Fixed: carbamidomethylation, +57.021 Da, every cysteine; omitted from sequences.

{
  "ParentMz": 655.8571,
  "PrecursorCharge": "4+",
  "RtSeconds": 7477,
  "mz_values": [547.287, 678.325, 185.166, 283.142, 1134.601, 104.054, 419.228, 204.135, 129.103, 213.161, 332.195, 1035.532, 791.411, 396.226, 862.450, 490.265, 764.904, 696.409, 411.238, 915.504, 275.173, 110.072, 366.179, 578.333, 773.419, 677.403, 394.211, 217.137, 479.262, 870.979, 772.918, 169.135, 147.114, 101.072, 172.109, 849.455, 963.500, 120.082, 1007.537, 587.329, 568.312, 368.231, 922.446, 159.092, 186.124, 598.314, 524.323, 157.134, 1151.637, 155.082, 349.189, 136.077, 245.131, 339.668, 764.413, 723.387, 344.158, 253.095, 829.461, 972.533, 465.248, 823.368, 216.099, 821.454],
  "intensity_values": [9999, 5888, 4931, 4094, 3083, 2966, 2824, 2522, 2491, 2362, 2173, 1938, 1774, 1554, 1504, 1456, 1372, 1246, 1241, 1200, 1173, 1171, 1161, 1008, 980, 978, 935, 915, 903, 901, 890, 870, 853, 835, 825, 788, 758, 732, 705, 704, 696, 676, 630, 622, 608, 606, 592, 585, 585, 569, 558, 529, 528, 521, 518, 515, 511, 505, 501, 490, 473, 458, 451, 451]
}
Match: VILDHVDGWVKPGQITALMGASGAGK (0.99)
PTMs: none
Molecular formula: C117H190N32O34S
Explained intensity: 85%
Bonds covered: 18 of 25
Measured neutral mass: 2619.399 Da
Stretches of unproven order: V1-I2, L3-H5, D7-G8, K11-Q14
Fragment matches: 101.072 Q immonium | 104.054 M immonium | 110.072 H immonium | 129.103 y1-H2O | 147.114 y1 | 155.082 internal PG | 159.092 W immonium | 185.166 a2 | 186.124 y2-H2O | 204.135 y2 | 213.161 b2 | 216.099 internal GAS | 217.137 internal LM-CO | 245.131 internal LM | 253.095 internal DH | 275.173 y3 | 283.142 internal PGQ | 332.195 y4 | 339.668 y8++ | 366.179 internal LDH | 396.226 internal PGQI | 411.238 internal KPGQ | 419.228 y5 | 465.248 internal LDHV | 479.262 internal ILDH | 490.265 y6 | 547.287 y7 | 568.312 internal PGQITA | 578.333 b5 | 677.403 b6 | 678.325 y8 | 764.413 b14-NH3++ | 772.918 b14++ | 773.419 b14++ iso1 | 791.411 y9 | 821.454 a8 | 829.461 b15++ | 849.455 b8 | 862.450 y10 | 870.979 b16-H2O++ | 915.504 b17++ | 963.500 y11 | 1007.537 a9 | 1035.532 b9 | 1134.601 b10

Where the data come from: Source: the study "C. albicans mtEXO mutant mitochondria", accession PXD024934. The biological material was derived from Candida albicans. The digest was prepared with trypsin. For these measurements the instrument was LTQ Orbitrap Elite and fragmentation was done by HCD.